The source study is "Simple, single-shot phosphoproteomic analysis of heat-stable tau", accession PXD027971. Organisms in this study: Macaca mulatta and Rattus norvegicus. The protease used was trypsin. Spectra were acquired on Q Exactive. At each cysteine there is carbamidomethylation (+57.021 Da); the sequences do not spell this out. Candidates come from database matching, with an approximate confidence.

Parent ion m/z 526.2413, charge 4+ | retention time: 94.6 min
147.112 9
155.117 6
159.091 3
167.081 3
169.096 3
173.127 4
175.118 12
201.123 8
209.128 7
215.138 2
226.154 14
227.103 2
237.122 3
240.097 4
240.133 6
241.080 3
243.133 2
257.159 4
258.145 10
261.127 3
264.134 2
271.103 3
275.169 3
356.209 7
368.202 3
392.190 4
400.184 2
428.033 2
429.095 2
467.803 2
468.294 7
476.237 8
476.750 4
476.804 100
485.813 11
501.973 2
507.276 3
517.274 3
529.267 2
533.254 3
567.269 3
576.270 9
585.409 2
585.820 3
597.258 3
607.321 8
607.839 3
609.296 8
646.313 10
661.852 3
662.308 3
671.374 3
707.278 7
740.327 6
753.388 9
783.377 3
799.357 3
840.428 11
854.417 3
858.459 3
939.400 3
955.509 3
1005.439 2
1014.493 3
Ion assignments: y1 (147.112) | b2-NH3 (209.128) | b2 (226.154) | y2-H2O (257.159) | y2-NH3 (258.145) | y2 (275.169) | y6^2 (400.184) | y4 (533.254) | y9-H2O^2 (567.269) | y9^2 (576.270) | b6-H3PO4 (609.296) | y5 (662.308) | b6 (707.278) | b7-H3PO4 (740.327) | y6 (799.357) | y8 (1014.493)
Ranked matches: {"KPS[Phospho]QADMLHSKHEEEQK": 0.98}
Monoisotopic mass: 2100.9300 Da
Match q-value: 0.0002
Stretches of unproven order: K1-P2, S3-D6, M7-L8, S10-K11